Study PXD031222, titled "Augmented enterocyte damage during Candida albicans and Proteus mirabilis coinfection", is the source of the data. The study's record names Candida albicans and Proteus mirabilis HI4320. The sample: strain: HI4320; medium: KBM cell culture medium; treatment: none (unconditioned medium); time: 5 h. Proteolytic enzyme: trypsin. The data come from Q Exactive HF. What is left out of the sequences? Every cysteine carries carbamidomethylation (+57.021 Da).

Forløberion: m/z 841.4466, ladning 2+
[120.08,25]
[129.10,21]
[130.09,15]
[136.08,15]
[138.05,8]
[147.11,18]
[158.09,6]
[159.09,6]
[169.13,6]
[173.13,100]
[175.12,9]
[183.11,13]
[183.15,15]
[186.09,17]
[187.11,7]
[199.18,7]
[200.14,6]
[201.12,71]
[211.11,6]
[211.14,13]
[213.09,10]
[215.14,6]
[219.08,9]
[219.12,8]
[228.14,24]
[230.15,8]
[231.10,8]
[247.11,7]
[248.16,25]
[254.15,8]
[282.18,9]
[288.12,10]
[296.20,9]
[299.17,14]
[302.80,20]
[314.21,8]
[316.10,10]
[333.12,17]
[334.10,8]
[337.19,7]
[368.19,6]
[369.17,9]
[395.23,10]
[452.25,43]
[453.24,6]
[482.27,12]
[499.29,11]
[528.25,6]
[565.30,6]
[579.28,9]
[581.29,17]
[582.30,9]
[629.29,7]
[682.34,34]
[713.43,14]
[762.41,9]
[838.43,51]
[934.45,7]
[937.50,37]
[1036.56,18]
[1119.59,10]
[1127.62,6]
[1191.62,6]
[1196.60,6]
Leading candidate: SLLNAM[+15.9949]VVGVTEGFTK [secure, 99%]
Formula: C74H124N18O24S | Theoretical neutral mass: 1680.8757 Da | Order not fixed by the main ion series: S1-L2, N4-A5, G9-V10
Assignments: 120.08: imm(F), 129.10: y_1-H2O+, 130.09: y_1-NH3+, 147.11: y_1+, 158.09: int. NA-CO, 173.13: a_2+, 183.11: b_2-H2O+, 186.09: int. NA, 200.14: int. LN-CO, 201.12: b_2+, 213.09: int. TE-H2O, 219.08: int. AM[+15.9949], 219.12: int. M[+15.9949]V-CO, 228.14: int. LN, 230.15: y_2-H2O+, 231.10: int. TE, 247.11: int. M[+15.9949]V, 248.16: y_2+, 288.12: int. TEG, 296.20: b_3-H2O+, 299.17: int. LNA, 314.21: b_3+, 333.12: int. NAM[+15.9949], 395.23: y_3+, 452.25: y_4+, 482.27: b_5-NH3+, 499.29: b_5+, 581.29: y_5+, 629.29: b_6-NH3+, 682.34: y_6+, 838.43: y_8+, 937.50: y_9+, 1036.56: y_10+